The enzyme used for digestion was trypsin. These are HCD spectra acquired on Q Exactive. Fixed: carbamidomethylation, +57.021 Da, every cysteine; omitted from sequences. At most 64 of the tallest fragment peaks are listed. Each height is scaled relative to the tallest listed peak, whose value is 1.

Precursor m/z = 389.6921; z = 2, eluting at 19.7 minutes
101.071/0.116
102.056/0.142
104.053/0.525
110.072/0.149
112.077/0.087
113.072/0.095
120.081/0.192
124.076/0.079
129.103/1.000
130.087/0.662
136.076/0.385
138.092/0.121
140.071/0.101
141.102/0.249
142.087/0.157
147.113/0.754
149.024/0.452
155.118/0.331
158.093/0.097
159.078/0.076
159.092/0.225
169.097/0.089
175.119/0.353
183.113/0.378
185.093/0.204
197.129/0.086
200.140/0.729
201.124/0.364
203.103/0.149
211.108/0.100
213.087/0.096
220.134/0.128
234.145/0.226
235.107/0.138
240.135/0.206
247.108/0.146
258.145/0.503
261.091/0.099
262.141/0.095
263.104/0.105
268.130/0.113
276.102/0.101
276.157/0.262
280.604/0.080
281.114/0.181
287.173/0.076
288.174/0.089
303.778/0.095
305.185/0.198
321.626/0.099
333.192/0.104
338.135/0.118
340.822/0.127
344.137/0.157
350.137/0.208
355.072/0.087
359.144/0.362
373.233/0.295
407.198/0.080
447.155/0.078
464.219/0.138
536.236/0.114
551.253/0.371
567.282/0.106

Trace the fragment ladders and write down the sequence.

Precursor (2+) at m/z 389.6921: neutral mass 777.370 Da.

Stepping through the y ions from the C-terminus, beginning from water plus a proton (19.018):
y1 147.113: +128.095 = K
y2 276.157: +129.044 = E
y3 407.198: +131.041 = M
y4 464.219: +57.021 = G
y5 551.253: +87.034 = S
Delta mass, final y ion to intact peptide (MH+): 227.12 = a mass that would fit A + R, or L/I + N, or Q + V

Sequence with mass gaps: <gap 227.12>SGMEK.

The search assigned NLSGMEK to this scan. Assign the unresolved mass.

227.12: NL, 227.127 by calculation
The whole peptide comes to 777.369 Da, against 777.370 measured.

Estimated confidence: 0.99
Marked peaks:
- imm E, 102.06
- imm M, 104.05
- y1-H2O, 129.10
- y1-NH3, 130.09
- y1, 147.11
- a2, 200.14
- b2-NH3, 211.11
- y2-H2O, 258.15
- int. SGM, 276.10
- y2, 276.16
- a3, 287.17
- y3, 407.20
- y4, 464.22
- y5, 551.25